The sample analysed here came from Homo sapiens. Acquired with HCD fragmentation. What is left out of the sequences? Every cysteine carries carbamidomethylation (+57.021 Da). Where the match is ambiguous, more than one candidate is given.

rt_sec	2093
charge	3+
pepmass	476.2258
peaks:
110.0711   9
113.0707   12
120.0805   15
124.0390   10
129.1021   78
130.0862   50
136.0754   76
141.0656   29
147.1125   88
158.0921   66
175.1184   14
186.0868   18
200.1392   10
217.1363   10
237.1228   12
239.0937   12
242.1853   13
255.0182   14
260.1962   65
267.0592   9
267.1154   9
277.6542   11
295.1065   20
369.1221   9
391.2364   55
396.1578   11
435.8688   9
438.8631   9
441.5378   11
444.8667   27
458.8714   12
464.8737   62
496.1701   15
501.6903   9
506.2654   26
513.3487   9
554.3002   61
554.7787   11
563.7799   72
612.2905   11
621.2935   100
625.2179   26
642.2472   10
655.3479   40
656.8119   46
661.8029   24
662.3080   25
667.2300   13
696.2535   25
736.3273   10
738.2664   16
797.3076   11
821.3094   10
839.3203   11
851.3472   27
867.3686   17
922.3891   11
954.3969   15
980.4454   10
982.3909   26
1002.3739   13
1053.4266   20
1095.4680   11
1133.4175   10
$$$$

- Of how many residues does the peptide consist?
  Its length is 12 residues.

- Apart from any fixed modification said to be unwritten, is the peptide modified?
  Modifications to report: none.

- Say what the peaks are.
  y1 147.1125, y2 260.1962, y3 391.2364, y4 554.3002, y4(2+) 277.6542, y5 655.3479, y8(2+) 506.2654, y9(2+) 563.7799, y10(2+) 621.2935, y11(2+) 656.8119, b2 186.0868, y1-18 129.1021, y1-17 130.0862, y2-18 242.1853, y9-18(2+) 554.7787, y10-18(2+) 612.2905, a2 158.0921, int TYM 396.1578, Imm-Y 136.0754

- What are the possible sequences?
  NADDREATYMLK (0.99)

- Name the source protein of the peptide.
  Ephexin-1 (NGEF, Q8N5V2), residues 571 to 582.

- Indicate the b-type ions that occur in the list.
  b2.

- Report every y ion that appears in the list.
  y1, y2, y3, y4, y5, y8, y9, y10 and y11.